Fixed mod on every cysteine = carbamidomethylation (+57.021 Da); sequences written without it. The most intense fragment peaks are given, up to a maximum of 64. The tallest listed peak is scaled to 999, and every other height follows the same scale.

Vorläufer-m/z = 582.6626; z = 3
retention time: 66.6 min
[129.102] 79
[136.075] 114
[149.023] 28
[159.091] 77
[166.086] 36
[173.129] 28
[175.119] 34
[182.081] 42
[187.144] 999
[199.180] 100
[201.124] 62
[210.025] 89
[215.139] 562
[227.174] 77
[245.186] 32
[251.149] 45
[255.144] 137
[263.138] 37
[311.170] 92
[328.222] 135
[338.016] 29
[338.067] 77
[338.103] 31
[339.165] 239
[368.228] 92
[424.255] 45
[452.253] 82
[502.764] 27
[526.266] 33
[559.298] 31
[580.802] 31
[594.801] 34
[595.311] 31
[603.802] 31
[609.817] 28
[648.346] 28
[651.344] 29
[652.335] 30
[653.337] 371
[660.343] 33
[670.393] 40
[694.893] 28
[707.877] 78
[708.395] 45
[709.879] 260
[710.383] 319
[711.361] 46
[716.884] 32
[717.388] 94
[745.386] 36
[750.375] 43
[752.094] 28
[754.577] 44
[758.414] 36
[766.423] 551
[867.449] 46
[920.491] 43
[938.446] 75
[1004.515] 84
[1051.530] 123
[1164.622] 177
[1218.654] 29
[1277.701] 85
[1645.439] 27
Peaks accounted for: 173.129 = int(IS-CO), 187.144 = a2, 199.180 = int(LL-CO), 201.124 = int(IS), 215.139 = b2, 227.174 = int(LL), 251.149 = int(LH), 255.144 = y2, 328.222 = b3, 368.228 = y3, 502.764 = y8^2, 559.298 = y9^2, 609.817 = y10^2, 653.337 = y11^2, 709.879 = y12^2, 710.383 = y12^2 13C, 766.423 = y13^2, 867.449 = y7, 1004.515 = y8
Sequence: TLLISTLHRPMDLHV (0.99)
Modified residues: none | Chemical formula: C78H132N22O21S | Monoisotopic mass: 1744.9658 Da | Precursor mass error: +0.1 ppm | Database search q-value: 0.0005 | Neutral mass: 1744.966 Da | Cleavage: one end was not made by the enzyme

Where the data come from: Organism(s): Homo sapiens. The sample: material: nasal mucosa tissue; clinical group: chronic rhinosinusitis. The digesting enzyme was trypsin. Acquired on Q Exactive HF with HCD.